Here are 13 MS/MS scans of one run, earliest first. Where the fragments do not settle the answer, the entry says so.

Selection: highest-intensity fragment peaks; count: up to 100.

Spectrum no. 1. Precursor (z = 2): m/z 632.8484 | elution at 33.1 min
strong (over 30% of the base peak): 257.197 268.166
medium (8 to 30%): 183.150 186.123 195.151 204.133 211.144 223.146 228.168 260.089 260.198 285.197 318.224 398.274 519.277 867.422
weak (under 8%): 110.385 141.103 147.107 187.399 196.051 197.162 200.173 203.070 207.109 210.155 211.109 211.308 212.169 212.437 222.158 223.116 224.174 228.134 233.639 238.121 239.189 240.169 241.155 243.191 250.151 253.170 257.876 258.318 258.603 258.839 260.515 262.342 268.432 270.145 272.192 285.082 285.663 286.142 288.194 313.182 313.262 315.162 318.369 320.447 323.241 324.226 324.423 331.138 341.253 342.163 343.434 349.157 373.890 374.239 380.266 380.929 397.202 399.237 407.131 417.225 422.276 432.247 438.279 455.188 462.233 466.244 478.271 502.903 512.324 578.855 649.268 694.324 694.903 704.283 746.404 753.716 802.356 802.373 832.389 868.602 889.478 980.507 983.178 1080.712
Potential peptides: {"[+57.0215]-KVLNSFSDGLK": "55%", "K[+57.0215]VLNSFSDGLK": "35%"}
The site of the modification is ambiguous.
Ions assigned, taking the likeliest candidate:
mz,ion
260.198,y2
432.247,y4
519.277,y5
867.422,y8
980.507,y9
186.123,b1
285.197,b2
398.274,b3
512.324,b4
417.225,b7²⁺
268.166,b2-NH3
380.266,b3-H2O
257.197,a2
228.134,internal LN
260.089,internal SDG
286.142,internal DGL
462.233,internal LNSF

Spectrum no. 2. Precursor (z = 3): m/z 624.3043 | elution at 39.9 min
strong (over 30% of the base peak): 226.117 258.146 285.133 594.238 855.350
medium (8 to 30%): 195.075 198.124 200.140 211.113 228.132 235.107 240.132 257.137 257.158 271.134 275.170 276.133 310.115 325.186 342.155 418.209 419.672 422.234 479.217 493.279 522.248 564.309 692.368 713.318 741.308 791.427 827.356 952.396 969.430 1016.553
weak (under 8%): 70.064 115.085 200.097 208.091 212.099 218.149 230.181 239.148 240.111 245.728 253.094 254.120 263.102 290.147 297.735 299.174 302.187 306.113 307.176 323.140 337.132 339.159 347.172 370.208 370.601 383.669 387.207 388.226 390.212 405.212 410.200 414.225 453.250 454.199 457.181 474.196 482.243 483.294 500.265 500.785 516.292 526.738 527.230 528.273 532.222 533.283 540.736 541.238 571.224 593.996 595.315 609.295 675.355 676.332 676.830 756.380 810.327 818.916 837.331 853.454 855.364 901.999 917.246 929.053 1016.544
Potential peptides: {"HFGHDFNPQVQAAFQK": "99%"}
Modified residues: none
Chemical formula: C86H119N25O23
Theoretical neutral mass: 1869.8911 Da
Bonds covered: 13 of 15
Ions assigned:
mz,ion
275.170,y2
422.234,y3
493.279,y4
564.309,y5
692.368,y6
791.427,y7
1016.553,y9
285.133,b2
342.155,b3
479.217,b4
240.111,b4²⁺
594.238,b5
741.308,b6
855.350,b7
952.396,b8
540.736,b9²⁺
257.158,y2-H2O
258.146,y2-NH3
405.212,y3-NH3
675.355,y6-NH3
500.265,y9-NH3²⁺
756.380,y13-H2O²⁺
837.331,b7-H2O
419.672,b7-NH3²⁺
532.222,b9-NH3²⁺
257.137,a2
827.356,a7
198.124,internal PQ-CO
200.140,internal QV-CO
226.117,internal PQ
228.132,internal QV
235.107,internal DF-CO
253.094,internal HD
263.102,internal DF
276.133,internal FQ
290.147,internal AAF
310.115,internal GHD
325.186,internal PQV
347.172,internal AFQ
370.208,internal VQAA
418.209,internal QAAF
457.181,internal FGHD
474.196,internal DFNP
595.315,internal PQVQAA
70.064,immonium P

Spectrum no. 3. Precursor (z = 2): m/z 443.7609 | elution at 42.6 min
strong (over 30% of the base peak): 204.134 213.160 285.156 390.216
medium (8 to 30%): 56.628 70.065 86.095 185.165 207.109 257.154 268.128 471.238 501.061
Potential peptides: {"LVNGLWGK": "40%", "none of these": "60%"}
Ions assigned:
mz,ion
204.134,y2
390.216,y3
213.160,b2
185.165,a2
285.156,internal NGL
471.238,internal NGLW
86.095,immonium L/I

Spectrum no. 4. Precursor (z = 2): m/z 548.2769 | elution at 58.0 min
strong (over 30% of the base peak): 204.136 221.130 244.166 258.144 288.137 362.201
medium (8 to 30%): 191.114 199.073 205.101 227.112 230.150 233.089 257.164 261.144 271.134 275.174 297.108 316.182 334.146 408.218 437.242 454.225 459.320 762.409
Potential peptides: {"DAFTWLSQK": "30%", "none of these": "70%"}
Ions assigned:
mz,ion
275.174,y2
362.201,y3
762.409,y6
334.146,b3
258.144,y2-NH3

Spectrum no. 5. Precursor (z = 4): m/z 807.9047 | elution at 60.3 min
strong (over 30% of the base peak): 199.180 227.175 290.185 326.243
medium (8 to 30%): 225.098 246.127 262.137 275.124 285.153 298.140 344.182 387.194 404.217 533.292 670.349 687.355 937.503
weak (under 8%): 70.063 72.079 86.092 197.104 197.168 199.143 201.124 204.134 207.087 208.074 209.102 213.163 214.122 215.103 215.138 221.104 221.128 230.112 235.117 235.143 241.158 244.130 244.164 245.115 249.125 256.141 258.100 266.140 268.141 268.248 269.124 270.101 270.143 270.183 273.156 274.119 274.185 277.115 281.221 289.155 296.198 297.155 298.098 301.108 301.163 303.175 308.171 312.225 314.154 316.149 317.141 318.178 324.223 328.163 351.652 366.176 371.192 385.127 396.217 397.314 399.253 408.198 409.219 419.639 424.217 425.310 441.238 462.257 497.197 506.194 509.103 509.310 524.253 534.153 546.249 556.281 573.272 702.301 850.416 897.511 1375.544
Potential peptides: {"[+57.0215]-FLSHC[+57.0215]LLVTLAC[+57.0215]HHPAEFTPAVHASLDK": "40%", "none of these": "60%"}
Ions assigned:
mz,ion
262.137,y2
462.257,y4
533.292,y5
670.349,y6
937.503,y9
318.178,b2
702.301,b5
351.652,b5²⁺
408.198,b6²⁺
244.130,y2-H2O
245.115,y2-NH3
524.253,b4-H2O
290.185,a2
270.143,internal TPA
298.140,internal PAE
308.171,internal AVH
316.149,internal SLD
326.243,internal LLV
385.127,internal SHC[+57.0215]
409.219,internal HASL
506.194,internal AC[+57.0215]HH
546.249,internal PAEFT
70.063,immonium P
72.079,immonium V

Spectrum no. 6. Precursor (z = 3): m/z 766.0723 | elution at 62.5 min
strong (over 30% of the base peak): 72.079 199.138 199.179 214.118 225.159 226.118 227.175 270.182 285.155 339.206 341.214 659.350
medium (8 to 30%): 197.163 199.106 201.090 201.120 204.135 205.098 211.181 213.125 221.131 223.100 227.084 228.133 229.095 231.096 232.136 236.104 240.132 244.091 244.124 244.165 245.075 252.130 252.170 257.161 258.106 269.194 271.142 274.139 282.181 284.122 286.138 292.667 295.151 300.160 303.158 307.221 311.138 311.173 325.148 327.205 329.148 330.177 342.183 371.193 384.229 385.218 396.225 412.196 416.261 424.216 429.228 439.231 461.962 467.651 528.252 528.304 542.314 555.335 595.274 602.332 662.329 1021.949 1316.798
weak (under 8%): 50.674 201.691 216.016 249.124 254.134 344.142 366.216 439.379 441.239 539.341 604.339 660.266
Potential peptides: {"[+57.0215]-GLVNGLWGKVNVDEVGGEALGR": "25%", "none of these": "75%"}
Ions assigned:
mz,ion
232.136,y2
416.261,y4
602.332,y6
659.350,y7
330.177,y7²⁺
228.133,b2
327.205,b3
441.239,b4
292.667,y6-H2O²⁺
371.193,y8-NH3²⁺
424.216,b4-NH3
72.079,immonium V

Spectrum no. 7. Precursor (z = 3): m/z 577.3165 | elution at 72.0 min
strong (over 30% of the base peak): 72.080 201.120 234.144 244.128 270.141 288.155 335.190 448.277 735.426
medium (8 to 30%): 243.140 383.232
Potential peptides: {"SLDKFFSAVSTVLTSK": "90%"}
Modified residues: none
Chemical formula: C79H128N18O25
Theoretical neutral mass: 1728.9298 Da
Bonds covered: 5 of 15
Ions assigned:
mz,ion
234.144,y2
335.190,y3
448.277,y4
735.426,y7
201.120,b2
288.155,a3
244.128,internal DK
72.080,immonium V

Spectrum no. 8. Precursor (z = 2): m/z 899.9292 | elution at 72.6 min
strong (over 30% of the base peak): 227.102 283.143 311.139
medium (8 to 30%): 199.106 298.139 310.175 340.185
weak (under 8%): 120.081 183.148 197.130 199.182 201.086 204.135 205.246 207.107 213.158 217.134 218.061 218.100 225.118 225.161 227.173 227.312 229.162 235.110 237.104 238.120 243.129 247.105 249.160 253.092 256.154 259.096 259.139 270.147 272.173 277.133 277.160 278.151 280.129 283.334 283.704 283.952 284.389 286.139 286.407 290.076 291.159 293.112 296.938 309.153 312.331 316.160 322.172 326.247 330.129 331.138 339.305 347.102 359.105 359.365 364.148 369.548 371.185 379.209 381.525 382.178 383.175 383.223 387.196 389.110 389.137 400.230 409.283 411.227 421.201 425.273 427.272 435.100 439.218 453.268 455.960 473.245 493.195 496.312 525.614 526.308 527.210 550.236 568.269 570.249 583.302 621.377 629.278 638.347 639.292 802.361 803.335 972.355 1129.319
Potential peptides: {"FYAPELLYYAEEYK": "98%"}
Modified residues: none
Chemical formula: C89H119N15O25
Theoretical neutral mass: 1797.8502 Da
Bonds covered: 6 of 13
Ions assigned:
mz,ion
310.175,y2
439.218,y3
639.292,y5
802.361,y6
311.139,b2
382.178,b3
283.143,a2
280.129,internal APE-H2O
298.139,internal APE
330.129,internal AEE
340.185,internal PEL
364.148,internal YAE
453.268,internal PELL
493.195,internal YAEE
527.210,internal YYAE
120.081,immonium F

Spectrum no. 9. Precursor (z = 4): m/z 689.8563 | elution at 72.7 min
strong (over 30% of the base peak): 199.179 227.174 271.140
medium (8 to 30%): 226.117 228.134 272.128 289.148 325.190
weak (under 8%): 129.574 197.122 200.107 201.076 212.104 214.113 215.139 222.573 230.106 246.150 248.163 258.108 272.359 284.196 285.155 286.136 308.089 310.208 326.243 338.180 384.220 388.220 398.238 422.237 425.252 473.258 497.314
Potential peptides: {"LLGNVLVC[+57.0215]VLAHHFGHDFNPQVQAA": "90%"}
Modified residues: carbamidomethylation on C8
Chemical formula: C125H190N36O33S
Theoretical neutral mass: 2755.4017 Da
Bonds covered: 6 of 24
Ions assigned:
mz,ion
289.148,y3
388.220,y4
227.174,b2
284.196,b3
398.238,b4
497.314,b5
271.140,y3-H2O
272.128,y3-NH3
199.179,a2
212.104,internal NP
226.117,internal PQ
228.134,internal QV
285.155,internal LGN
384.220,internal LGNV

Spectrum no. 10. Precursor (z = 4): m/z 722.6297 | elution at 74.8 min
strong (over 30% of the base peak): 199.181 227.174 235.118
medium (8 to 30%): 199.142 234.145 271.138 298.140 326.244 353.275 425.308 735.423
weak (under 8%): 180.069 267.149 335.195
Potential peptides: {"HPAEFTPAVHASLDKFFSAVSTVLTSK": "60%", "none of these": "40%"}
Ions assigned:
mz,ion
234.145,y2
335.195,y3
735.423,y7
235.118,b2
298.140,internal PAE

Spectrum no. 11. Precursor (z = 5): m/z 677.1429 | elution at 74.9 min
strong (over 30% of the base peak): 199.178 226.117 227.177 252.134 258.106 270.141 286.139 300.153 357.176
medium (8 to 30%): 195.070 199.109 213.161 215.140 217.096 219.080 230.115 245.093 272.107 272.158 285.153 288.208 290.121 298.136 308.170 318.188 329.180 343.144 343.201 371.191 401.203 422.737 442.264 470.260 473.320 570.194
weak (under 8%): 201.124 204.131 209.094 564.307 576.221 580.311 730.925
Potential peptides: none found

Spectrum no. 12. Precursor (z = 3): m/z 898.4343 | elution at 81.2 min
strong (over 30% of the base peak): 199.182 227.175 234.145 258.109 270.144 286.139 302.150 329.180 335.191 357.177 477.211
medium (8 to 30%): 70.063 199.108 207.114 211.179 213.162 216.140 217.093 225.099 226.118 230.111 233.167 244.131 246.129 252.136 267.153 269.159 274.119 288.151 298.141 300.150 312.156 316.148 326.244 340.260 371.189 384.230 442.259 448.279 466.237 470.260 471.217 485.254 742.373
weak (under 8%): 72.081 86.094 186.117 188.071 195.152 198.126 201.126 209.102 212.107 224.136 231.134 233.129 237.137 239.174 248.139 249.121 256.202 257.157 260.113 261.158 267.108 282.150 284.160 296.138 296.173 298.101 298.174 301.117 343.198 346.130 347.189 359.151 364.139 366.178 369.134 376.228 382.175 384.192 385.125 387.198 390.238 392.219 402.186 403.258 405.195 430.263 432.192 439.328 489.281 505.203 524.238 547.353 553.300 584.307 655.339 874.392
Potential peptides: {"VADALTQAVAHMDDLPTAMSALSDLH": "90%"}
Modified residues: none
Chemical formula: C114H185N31O40S2
Theoretical neutral mass: 2692.2837 Da
Bonds covered: 9 of 25
Ions assigned:
mz,ion
269.159,y2
384.192,y3
471.217,y4
584.307,y5
655.339,y6
742.373,y7
286.139,b3
357.177,b4
470.260,b5
366.178,y3-H2O
553.300,b6-H2O
329.180,a4
70.063,immonium P
72.081,immonium V
86.094,immonium L/I

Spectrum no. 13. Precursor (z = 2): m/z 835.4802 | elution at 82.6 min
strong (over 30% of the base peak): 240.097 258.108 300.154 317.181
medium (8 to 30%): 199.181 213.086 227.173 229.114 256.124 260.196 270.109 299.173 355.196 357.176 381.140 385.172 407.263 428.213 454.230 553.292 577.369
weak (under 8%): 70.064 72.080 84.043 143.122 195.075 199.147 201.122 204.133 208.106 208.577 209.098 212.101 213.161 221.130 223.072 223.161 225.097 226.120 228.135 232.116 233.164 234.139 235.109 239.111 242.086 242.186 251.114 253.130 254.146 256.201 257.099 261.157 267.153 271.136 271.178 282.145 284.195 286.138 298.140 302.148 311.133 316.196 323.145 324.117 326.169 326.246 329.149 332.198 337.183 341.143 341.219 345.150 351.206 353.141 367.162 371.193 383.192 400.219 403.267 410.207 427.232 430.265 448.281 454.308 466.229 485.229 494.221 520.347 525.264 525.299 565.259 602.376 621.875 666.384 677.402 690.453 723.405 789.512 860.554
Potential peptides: {"AVQ[+0.9840]QPDGLAVLGIFLK": "90%", "AVQQ[+0.9840]PDGLAVLGIFLK": "5%"}
The site of the modification is ambiguous.
Modified residues: deamidation on Q3
Chemical formula: C78H128N18O22
Theoretical neutral mass: 1668.9451 Da
Bonds covered: 9 of 15
Ions assigned, taking the likeliest candidate:
mz,ion
260.196,y2
407.263,y3
520.347,y4
577.369,y5
690.453,y6
860.554,y8
621.875,y12²⁺
300.154,b3
428.213,b4
525.264,b5
242.186,y2-H2O
282.145,b3-H2O
400.219,a4
270.109,internal PDG
284.195,internal LAV
286.138,internal DGL
341.143,internal QPD
341.219,internal GLAV
357.176,internal VQ[+0.9840]Q
383.192,internal PDGL
454.230,internal VQ[+0.9840]QP
553.292,internal PDGLAV
70.064,immonium P
72.080,immonium V
84.043,immonium Q-NH3

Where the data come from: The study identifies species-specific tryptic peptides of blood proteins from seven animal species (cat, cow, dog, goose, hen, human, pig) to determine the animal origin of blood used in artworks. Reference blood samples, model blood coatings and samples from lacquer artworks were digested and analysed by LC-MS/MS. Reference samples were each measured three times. Protease for the digest: trypsin. These spectra were measured on timsTOF HT.